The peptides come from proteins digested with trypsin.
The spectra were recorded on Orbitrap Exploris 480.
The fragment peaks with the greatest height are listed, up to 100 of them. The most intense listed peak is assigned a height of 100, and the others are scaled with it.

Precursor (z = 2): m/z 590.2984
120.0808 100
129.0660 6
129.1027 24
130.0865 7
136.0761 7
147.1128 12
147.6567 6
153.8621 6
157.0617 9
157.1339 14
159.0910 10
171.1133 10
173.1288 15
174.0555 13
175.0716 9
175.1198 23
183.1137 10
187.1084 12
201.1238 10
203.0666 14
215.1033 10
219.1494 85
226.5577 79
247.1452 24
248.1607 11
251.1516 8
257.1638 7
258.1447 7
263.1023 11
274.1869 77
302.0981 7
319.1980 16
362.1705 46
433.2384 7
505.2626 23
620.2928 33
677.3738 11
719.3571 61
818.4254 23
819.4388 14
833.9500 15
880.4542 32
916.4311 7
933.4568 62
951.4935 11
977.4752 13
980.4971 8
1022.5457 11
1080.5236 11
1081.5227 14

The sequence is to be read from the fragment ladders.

Precursor m/z = 590.2984, charge = 2+, neutral mass = 1178.582 Da.

y series, read from the C-terminus, starting from water plus a proton (19.018):
y1 147.1128: +128.0950 = K
y2 248.1607: +101.0479 = T
y3 319.1980: +71.0373 = A
y? 505.2626: +186.0646 = maybe W, or A + D, or E + G; order not shown
y? 620.2928: +115.0302 = D
y? 719.3571: +99.0643 = V
y? 818.4254: +99.0683 = V
y? 933.4568: +115.0314 = D
y? 1080.5236: +147.0668 = F
From the final y ion to the whole peptide (MH+): 99.07 = V

b series (read from the N-terminus; start 1.007, a proton):
b2 247.1452: +246.1379 = maybe F + V; order not shown
b3 362.1705: +115.0253 = D

What the steps support is VFDVVD<186.0646>ATK; they leave the rest open.

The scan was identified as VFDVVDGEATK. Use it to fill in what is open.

- GE: calculated 186.064, observed 186.0646
Peptide mass: 1178.582 Da (calculated).

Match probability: 99%
Ion assignments:
  147.1128 y1
  248.1607 y2
  319.1980 y3
  505.2626 y5
  620.2928 y6
  719.3571 y7
  818.4254 y8
  933.4568 y9
  1080.5236 y10
  247.1452 b2
  362.1705 b3
  129.1027 y1-H2O
  130.0865 y1-NH3
  916.4311 y9-NH3
  219.1494 a2
  187.1084 internal-DV-CO
  215.1033 internal-DV
  263.1023 internal-FD
  302.0981 internal-DGE
  120.0808 imm F
  1081.5227 y10+i